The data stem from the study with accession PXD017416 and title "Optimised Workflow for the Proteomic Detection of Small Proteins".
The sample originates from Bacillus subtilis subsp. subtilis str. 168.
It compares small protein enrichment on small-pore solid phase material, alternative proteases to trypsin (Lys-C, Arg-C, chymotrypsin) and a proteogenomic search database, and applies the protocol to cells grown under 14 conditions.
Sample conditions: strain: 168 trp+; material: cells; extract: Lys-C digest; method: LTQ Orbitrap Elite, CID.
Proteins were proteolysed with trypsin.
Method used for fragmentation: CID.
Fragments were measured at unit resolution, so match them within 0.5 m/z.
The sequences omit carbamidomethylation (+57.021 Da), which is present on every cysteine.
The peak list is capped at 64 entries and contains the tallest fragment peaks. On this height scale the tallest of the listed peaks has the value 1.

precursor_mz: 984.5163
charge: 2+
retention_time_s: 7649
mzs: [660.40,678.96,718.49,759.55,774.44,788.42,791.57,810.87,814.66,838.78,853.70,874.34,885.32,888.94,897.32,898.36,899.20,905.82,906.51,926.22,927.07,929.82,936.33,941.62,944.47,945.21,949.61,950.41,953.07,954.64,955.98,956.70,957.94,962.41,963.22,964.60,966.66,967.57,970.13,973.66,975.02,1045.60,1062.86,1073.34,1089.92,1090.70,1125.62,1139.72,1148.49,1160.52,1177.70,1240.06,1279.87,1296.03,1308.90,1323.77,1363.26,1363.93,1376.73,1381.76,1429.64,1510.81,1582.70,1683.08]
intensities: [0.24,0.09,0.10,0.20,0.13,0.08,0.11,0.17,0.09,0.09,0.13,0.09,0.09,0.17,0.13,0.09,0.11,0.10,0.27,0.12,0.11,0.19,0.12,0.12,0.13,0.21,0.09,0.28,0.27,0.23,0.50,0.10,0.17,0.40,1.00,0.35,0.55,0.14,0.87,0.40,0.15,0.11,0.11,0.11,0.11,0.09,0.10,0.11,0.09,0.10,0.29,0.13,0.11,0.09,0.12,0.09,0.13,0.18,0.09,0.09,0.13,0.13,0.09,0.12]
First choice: [+43.0058]-NKTAFGESLAFVNTQLGK
P(correct): 80%
Close rivals: none
Neutral mass: 1967.018 Da
Labelled peaks: {"660.40": "y6", "759.55": "y7 +V", "906.51": "y8 +F", "1090.70": "y10 +LA", "1177.70": "y11 +S", "1510.81": "y14 +FGE", "774.44": "b7-NH3", "1045.60": "b10-NH3", "791.57": "y15++ or b7"}